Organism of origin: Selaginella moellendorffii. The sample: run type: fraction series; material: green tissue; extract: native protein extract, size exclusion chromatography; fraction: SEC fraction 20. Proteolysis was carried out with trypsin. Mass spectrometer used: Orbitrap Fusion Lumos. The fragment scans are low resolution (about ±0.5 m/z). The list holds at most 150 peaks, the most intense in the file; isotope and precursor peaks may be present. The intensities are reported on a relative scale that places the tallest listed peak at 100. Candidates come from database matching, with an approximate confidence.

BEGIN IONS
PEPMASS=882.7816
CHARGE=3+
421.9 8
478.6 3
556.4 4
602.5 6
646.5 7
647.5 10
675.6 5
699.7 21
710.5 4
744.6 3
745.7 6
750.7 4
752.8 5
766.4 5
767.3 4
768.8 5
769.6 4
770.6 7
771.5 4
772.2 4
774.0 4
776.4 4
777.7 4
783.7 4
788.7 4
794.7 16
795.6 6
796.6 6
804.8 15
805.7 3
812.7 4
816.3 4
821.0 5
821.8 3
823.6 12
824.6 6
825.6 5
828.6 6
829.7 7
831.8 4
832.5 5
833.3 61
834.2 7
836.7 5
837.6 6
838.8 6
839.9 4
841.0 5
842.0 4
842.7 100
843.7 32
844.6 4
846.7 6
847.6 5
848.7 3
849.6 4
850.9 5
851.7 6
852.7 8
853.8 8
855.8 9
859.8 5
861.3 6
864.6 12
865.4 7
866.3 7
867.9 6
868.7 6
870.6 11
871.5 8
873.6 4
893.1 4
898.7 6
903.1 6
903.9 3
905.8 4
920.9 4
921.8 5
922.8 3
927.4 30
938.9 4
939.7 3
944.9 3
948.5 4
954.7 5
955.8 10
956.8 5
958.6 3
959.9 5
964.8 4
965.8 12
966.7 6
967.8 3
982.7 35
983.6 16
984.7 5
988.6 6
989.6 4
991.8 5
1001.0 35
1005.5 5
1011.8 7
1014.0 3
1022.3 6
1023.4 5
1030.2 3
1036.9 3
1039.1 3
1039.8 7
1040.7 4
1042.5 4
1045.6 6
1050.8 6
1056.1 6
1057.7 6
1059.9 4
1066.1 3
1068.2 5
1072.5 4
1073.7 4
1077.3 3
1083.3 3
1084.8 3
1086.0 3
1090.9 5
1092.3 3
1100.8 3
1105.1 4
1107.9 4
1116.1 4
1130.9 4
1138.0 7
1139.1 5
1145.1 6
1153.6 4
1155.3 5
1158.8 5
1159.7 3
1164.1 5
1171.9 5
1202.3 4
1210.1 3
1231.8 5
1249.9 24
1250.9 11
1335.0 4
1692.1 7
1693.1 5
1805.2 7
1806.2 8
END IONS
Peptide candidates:
1. VWDFVFGMGPLPESEIPVETLQR - 99%
Explained intensity: 39%; Bonds covered: 10 of 22; Measured neutral mass: 2645.323 Da
Interpreted peaks:
m/z 646.5: y5
m/z 647.5: b5
m/z 699.7: y12 2+
m/z 794.7: b6
m/z 804.8: y14 2+
m/z 823.6: a7
m/z 833.3: y15 2+
m/z 842.7: y7
m/z 843.7: y7 M+1
m/z 851.7: b7
m/z 898.7: y16 2+
m/z 927.4: y17 2+
m/z 955.8: y8
m/z 956.8: y8 M+1
m/z 982.7: b8
m/z 983.6: b8 M+1
m/z 1039.8: b9
m/z 1040.7: b9 M+1
m/z 1084.8: y9
m/z 1249.9: b11
m/z 1250.9: b11 M+1